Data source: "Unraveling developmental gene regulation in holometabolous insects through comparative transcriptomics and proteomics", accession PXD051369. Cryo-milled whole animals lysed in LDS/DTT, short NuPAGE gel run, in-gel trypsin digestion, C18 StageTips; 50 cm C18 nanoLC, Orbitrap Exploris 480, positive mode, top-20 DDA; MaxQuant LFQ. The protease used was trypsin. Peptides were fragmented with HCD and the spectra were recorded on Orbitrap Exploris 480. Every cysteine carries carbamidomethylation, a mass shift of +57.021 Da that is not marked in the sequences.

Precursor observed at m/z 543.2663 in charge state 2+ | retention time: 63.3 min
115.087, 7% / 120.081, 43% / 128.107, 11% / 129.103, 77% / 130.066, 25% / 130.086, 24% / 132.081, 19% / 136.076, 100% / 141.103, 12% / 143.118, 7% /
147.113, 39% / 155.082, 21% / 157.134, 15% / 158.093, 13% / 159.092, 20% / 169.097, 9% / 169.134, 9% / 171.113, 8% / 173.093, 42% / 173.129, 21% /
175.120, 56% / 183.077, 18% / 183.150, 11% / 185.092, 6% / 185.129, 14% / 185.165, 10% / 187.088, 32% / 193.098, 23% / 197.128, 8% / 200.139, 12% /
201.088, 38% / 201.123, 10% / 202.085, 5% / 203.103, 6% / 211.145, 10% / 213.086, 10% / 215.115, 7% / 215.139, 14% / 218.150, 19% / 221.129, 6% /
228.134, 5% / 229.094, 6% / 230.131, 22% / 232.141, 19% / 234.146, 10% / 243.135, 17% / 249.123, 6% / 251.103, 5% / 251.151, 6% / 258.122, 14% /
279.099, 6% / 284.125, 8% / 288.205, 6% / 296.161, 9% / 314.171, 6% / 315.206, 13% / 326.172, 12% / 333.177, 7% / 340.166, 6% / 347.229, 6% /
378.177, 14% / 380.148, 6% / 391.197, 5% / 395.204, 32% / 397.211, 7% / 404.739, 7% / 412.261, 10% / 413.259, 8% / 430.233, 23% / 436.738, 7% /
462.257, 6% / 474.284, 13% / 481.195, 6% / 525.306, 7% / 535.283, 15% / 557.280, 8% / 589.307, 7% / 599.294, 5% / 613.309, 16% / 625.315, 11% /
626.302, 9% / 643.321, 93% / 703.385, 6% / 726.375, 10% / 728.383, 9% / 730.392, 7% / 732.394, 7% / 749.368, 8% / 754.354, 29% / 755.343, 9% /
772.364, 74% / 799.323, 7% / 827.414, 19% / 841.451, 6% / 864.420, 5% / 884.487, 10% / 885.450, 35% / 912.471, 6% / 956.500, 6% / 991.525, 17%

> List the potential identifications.
1) EALETFYGR | confident, 99%

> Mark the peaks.
y1 (175.120), y2 (232.141), y3 (395.204), y5 (643.321), y6 (772.364), y7 (885.450), b2 (201.088), b3 (314.171), y1-NH3 (158.093), y2-NH3 (215.115), y3-NH3 (378.177), y5-H2O (625.315), y6-H2O (754.354), y6-NH3 (755.343), b2-H2O (183.077), b3-H2O (296.161), a2 (173.093), int. AL-CO (157.134), int. AL (185.129), int. LE-CO (215.139), int. TF-CO (221.129), int. LE (243.135), int. TF (249.123), imm F (120.081), imm Y (136.076)

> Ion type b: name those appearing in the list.
b2 and b3.

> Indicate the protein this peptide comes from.
diphthine methyl ester synthase (101746700, A0A8R2AL89), residues 43 to 51.